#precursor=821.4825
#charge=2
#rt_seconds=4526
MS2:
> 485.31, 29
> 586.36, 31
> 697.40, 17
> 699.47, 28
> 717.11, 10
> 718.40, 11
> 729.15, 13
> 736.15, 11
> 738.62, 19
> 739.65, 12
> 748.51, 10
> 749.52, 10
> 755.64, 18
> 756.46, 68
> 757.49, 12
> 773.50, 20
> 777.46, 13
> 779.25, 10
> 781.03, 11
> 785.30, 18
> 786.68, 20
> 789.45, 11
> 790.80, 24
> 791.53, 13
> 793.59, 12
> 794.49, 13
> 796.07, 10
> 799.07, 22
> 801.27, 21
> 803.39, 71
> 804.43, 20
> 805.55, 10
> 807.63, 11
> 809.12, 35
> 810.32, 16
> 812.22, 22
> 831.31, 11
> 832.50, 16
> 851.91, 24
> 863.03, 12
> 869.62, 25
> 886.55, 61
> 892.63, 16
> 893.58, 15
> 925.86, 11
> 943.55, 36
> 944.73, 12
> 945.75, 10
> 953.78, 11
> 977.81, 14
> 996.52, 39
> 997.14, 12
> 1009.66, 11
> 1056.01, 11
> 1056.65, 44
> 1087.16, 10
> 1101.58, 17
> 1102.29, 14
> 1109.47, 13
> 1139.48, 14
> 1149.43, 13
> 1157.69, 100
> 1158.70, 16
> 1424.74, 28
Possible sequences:
1. LFDAAAALLGLTPAVAK [90%]
PTMs: none; Elemental formula: C77H128N18O21; Theoretical neutral mass: 1640.9501 Da; Precursor mass error: +0.2 ppm; Bonds covered: 5 of 16; Observed mass: 1640.950 Da
Assigned peaks: 485.31: y5 | 586.36: y6 | 699.47: y7 | 756.46: y8 | 757.49: y8+i | 773.50: b8 | 869.62: y9 | 886.55: b9 | 943.55: b10 | 944.73: b10+i | 1056.65: b11 | 1157.69: b12 | 1158.70: b12+i

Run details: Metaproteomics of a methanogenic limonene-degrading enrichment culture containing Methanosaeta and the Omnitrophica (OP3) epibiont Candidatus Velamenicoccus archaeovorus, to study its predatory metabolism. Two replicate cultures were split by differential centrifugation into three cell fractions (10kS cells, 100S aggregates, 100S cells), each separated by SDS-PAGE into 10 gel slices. Recorded for this sample: run type: fraction series; organism: Methanosaeta and Candidatus Velamenicoccus archaeovorus (enrichment culture); material: cells; medium: methanogenic medium with limonene as carbon source; extract: 10 000 S pellet (10kS cells); fraction: gel slice 01. Proteolysis: trypsin. MS instrument: LTQ Orbitrap Velos | fragmentation: CID. The fragment scans are low resolution (about ±0.5 m/z).